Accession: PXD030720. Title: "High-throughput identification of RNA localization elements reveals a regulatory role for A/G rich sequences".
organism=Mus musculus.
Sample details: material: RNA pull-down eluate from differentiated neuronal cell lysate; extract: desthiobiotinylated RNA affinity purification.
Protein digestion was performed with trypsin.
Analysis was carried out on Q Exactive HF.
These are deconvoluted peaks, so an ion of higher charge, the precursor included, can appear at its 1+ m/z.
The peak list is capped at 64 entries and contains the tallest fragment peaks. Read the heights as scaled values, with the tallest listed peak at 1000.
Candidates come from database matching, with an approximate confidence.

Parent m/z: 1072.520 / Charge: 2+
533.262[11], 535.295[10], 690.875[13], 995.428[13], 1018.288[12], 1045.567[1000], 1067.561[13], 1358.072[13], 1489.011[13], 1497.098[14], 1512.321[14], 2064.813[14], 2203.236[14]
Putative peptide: no peptide assigned
Measured neutral mass: 2143.025 Da